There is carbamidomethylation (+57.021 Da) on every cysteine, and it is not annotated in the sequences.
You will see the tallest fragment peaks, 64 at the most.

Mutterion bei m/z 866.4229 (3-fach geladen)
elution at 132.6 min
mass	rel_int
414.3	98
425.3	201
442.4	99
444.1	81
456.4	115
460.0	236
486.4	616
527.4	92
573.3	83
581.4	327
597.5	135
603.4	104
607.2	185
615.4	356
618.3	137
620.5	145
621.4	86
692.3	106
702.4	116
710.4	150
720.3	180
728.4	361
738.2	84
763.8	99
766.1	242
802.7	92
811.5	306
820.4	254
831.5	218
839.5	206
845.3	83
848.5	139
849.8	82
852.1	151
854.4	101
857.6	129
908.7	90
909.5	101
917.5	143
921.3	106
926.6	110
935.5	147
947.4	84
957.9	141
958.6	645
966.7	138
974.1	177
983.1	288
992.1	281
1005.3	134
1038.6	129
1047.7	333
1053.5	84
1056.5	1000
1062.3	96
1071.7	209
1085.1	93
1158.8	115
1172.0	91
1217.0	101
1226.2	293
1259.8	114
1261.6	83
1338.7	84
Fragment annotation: 486.4 -> y4, 615.4 -> y5 +E, 728.4 -> y6 +L, 857.6 -> y7 +E, 958.6 -> y8 +T, 1071.7 -> y9 +L, 1158.8 -> y10 +S, 1259.8 -> y11 +T, 947.4 -> b8, 1338.7 -> b11 +DFE, 720.3 -> b12++ +T, 763.8 -> b13++ +S, 820.4 -> b14++ +L, 935.5 -> b16++ +TE, 992.1 -> b17++ +L, 1056.5 -> b18++ +E, 839.5 -> y7-H2O, 926.6 -> b16-H2O++, 983.1 -> b17-H2O++, 1047.7 -> b18-H2O++, 811.5 -> b14-H2O++ or y21-H2O+++
Putative peptide: FVKDDLNDDFETSLTELEPLEK (confidence 99%)
Mods: none
Error: +1.4 ppm
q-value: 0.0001
Protein match: ABC transporter ATP-binding protein (NWMN_0780, A0A0H3K7P8)
Precursor neutral mass: 2596.247 Da
Residues the ladder does not order: F1-D8, D9-E11, P19-K22

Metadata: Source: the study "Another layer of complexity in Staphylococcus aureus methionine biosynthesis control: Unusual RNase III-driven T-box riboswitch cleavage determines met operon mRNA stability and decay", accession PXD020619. The sample was prepared from Staphylococcus aureus subsp. aureus str. Newman. For digestion, trypsin was used. Fragmentation technique: CID. The fragment scans are low resolution (about ±0.5 m/z).